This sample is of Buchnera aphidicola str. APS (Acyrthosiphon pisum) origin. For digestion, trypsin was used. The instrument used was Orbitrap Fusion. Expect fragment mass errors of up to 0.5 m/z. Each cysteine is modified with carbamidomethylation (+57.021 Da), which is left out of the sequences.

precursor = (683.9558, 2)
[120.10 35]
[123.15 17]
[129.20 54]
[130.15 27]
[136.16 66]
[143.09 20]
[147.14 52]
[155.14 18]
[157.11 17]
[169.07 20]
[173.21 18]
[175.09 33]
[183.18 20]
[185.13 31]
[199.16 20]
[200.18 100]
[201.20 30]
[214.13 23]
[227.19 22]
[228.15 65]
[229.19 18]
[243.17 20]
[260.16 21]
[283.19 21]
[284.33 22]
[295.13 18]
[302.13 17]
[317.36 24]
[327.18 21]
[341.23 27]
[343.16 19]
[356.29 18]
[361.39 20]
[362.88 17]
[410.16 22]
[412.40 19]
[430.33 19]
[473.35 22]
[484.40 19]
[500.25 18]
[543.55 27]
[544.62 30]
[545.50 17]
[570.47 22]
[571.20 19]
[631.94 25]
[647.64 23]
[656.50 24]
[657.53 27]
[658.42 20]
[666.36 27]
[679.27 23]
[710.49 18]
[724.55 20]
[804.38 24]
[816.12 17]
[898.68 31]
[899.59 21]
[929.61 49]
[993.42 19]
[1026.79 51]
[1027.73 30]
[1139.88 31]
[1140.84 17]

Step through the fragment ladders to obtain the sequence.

A neutral mass of 1365.897 Da follows from the precursor at m/z 683.9558 with charge 2+.

Here is the y series, read from the C-terminus and starting from water plus a proton (19.018):
y1 147.14: +128.12 = K/Q
y2 260.16: +113.02 = L/I
y3 317.36: +57.20 = G
y4 430.33: +112.97 = L/I
y5 543.55: +113.22 = L/I
y6 656.50: +112.95 = L/I
y8 898.68: +242.18 = tentatively E + L/I, or K/Q + N, order unknown
y9 1026.79: +128.11 = K/Q
y10 1139.88: +113.09 = L/I
Spacing between the final y ion and MH+: 227.02 = tentatively A + R, or K/Q + V, or L/I + N, order unknown

b ions, from the N-terminus, starting at a proton (1.007):
b2 228.15: +227.14 = tentatively A + R, or K/Q + V, or L/I + N, order unknown
b3 341.23: +113.08 = L/I

Together the steps give [227.14]L(K/Q)[242.18]LLLGL(K/Q), with each open stretch written as its mass. Each L may be isoleucine.

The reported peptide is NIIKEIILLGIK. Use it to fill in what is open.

Gap 227.14 -> NI (227.127)
Gap 242.18 -> EI (242.127)
Its calculated mass is 1365.896 Da, and the precursor gives 1365.897.

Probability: 99%
Peaks accounted for:
- y1-H2O+, 129.20
- y1+, 147.14
- a2+, 200.18
- b2+, 228.15
- y2+, 260.16
- y3+, 317.36
- b3+, 341.23
- y4-H2O+, 412.40
- y4+, 430.33
- y5+, 543.55
- a5+ or y10++, 570.47
- y6+, 656.50
- y8+, 898.68
- y8+ iso1, 899.59
- y9+, 1026.79
- y9+ iso1, 1027.73
- y10+, 1139.88
- y10+ iso1, 1140.84